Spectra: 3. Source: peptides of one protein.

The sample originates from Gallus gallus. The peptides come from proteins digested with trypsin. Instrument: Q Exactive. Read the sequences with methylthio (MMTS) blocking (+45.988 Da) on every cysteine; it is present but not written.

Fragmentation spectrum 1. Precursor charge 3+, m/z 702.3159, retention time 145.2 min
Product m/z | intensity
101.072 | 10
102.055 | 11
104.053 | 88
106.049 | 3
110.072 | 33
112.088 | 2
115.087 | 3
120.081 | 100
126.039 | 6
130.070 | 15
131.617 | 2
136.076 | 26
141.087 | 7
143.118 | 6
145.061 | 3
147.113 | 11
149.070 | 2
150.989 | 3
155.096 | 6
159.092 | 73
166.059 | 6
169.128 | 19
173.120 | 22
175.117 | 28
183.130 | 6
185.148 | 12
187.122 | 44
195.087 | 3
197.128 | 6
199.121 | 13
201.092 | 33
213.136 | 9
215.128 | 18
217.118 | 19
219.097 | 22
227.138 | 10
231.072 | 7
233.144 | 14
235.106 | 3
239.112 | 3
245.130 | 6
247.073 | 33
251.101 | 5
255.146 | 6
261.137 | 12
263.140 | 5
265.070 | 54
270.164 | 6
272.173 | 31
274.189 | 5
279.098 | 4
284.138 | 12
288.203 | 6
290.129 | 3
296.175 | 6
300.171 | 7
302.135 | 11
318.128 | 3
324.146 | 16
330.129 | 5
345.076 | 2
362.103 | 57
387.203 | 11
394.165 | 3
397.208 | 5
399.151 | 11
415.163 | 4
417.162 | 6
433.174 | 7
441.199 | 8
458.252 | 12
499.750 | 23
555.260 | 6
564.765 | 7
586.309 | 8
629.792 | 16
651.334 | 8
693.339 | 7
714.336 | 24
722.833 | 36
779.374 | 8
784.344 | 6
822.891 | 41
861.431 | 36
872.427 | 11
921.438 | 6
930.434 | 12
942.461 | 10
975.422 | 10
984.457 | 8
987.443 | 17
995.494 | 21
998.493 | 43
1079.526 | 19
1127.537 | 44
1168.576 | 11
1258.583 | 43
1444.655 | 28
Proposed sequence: MDDVSLWMEHFQQWPR [almost certain]
Explained peaks: y1 (175.12), y2 (272.17), y3 (458.25), y4 (586.31), y6 (861.43), y7 (998.49), y7++ (499.75), y8 (1127.54), y9 (1258.58), y9++ (629.79), y10 (1444.66), y10++ (722.83), y11++ (779.37), y12++ (822.89), y13++ (872.43), y15++ (987.44), b2 (247.07), b3 (362.10), y2-NH3 (255.15), y8-H2O++ (555.26), internal WP (284.14), internal LW (300.17), internal DVS (302.14), internal WM (318.13), internal DDV (330.13), internal SLW (387.20), internal DDVS (417.16), Q immonium (101.07), E immonium (102.06), M immonium (104.05), H immonium (110.07), R-NH3 immonium (112.09), F immonium (120.08), W immonium (159.09)

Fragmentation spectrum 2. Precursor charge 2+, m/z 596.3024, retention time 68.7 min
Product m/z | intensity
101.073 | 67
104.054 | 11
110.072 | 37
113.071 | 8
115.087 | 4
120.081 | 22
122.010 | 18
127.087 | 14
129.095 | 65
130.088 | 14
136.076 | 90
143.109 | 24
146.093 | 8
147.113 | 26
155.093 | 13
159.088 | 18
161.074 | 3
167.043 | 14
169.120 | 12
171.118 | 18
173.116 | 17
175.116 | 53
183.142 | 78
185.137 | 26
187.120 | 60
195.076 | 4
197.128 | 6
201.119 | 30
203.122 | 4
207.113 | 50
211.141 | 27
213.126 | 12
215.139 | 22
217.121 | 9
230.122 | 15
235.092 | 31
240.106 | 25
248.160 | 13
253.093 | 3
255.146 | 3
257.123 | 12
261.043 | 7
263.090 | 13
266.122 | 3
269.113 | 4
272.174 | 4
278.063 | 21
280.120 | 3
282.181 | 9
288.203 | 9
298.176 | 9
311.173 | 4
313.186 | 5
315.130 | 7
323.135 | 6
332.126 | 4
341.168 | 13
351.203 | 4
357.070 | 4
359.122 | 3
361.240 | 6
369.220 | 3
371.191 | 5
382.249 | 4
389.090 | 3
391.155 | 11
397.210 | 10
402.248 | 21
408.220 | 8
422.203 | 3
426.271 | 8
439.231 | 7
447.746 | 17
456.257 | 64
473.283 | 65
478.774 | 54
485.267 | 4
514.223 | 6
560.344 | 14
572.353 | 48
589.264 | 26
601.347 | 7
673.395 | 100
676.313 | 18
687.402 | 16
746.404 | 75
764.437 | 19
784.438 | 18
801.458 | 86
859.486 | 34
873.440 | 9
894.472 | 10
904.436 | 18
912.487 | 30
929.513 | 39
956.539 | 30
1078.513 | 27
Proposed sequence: LCQQTVANLR [almost certain]
Explained peaks: y1 (175.12), y2 (288.20), y3 (402.25), y4 (473.28), y5 (572.35), y6 (673.40), y7 (801.46), y8 (929.51), y9 (1078.51), b2 (263.09), y4-NH3 (456.26), y7-NH3 (784.44), y8-NH3 (912.49), a2 (235.09)
Another precursor seems to contribute: AYPLADAQLTK, charge 2, m/z 595.82; its peaks: y1 (147.11), y2 (248.16), y5 (560.34), y7 (746.40), y8 (859.49), y9 (956.54)

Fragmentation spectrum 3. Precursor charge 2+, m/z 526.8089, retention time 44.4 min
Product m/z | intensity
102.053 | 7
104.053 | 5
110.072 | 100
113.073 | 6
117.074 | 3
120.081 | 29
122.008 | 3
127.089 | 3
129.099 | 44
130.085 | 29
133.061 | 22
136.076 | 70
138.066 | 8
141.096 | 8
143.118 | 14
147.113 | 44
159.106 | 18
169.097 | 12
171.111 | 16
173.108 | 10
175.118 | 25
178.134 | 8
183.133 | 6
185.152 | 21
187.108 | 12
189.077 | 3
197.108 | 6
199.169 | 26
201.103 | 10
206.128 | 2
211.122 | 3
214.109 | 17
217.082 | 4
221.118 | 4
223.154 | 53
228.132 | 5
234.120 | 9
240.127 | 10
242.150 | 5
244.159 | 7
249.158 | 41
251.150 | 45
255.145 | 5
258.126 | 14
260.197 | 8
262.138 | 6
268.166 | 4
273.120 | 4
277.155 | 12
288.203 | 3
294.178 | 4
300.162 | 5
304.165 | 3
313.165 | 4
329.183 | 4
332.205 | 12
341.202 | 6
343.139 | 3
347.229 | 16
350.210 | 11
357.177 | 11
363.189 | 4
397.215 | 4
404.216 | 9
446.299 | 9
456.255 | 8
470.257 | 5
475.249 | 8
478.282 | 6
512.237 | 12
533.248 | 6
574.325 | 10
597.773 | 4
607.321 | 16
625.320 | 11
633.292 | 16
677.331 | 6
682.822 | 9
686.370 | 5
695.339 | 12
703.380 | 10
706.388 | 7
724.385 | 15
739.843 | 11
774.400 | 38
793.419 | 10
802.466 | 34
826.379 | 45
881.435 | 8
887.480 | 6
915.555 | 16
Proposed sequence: HLVQEVSLK [almost certain]
Explained peaks: y1 (147.11), y2 (260.20), y3 (347.23), y4 (446.30), y7 (802.47), y8 (915.56), b2 (251.15), b4 (478.28), b5 (607.32), b5++ (304.17), b6 (706.39), b7 (793.42), b7++ (397.22), y1-NH3 (130.09), y6-NH3 (686.37), b3-H2O (332.21), a2 (223.15), internal VQE (357.18), E immonium (102.05), H immonium (110.07)
Another precursor seems to contribute: YLAEVAAGEK, charge 2, m/z 525.78; its peaks: b2 (277.16), y4 (404.22), y5 (475.25), y8 (774.40), y9 (887.48)

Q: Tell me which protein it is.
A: Multifunctional protein CAD (CAD, A0A8V0Y085).